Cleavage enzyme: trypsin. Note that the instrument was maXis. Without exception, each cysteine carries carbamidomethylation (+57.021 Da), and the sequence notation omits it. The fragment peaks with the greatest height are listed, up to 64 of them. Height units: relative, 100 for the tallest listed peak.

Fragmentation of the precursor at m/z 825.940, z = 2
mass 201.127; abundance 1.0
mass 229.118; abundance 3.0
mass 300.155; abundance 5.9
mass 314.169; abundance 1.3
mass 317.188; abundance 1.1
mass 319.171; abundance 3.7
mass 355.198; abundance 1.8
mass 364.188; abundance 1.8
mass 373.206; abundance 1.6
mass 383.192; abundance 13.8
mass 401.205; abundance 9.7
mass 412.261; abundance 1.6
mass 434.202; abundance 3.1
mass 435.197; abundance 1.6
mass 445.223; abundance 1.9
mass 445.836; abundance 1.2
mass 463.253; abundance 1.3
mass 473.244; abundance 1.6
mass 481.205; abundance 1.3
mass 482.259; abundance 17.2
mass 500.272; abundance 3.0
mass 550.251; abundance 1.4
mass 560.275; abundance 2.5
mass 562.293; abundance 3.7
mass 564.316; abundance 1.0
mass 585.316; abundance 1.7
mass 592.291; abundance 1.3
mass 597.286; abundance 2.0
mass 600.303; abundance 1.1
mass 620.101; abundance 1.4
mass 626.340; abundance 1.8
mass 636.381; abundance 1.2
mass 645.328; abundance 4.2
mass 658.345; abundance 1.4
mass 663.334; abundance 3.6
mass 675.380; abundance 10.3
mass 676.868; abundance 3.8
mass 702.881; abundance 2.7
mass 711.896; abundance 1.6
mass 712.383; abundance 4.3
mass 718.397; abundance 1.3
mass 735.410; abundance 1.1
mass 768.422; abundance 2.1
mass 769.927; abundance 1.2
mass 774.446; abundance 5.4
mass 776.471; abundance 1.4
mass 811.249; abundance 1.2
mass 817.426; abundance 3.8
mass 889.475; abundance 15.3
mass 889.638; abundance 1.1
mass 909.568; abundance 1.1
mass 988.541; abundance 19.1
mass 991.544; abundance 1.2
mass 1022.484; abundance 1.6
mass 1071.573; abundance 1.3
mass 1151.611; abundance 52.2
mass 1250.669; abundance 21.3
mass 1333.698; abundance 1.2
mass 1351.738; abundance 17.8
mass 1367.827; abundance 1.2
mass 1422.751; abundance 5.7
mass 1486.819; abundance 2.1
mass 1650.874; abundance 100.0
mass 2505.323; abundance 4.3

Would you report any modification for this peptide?
Nope.

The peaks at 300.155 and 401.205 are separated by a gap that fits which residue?
The spacing comes out at 101.050. That corresponds to threonine (T), residue mass 101.048.

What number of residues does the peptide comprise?
It has 15 residues.

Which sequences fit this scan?
DLATVYVDVLKDSGR
Certainty: very strong
Other candidates: -

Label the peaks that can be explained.
p (1650.87) | y10 (1151.61) | y11 (1250.67) | y9 (988.54) | y12 (1351.74) | b5-H2O (482.26) | y8 (889.48) | b4-H2O (383.19) | y6 (675.38) | b4 (401.21) | b3 (300.16) | y13 (1422.75) | y7 (774.45) | b6-H2O (645.33) | p-NH3++ (817.43) | y3 (319.17) | y5 (562.29) | b6 (663.33) | y4 (434.20) | b2 (229.12) | b5 (500.27) | y13-H2O++ (702.88) | y14++ (768.42) | int. TVY (364.19) | a4 (373.21) | y6-NH3 (658.35) | int. TVYV (463.25) | int. VDV (314.17) | b10-H2O (1071.57) | y12-H2O (1333.70) | a2 (201.13)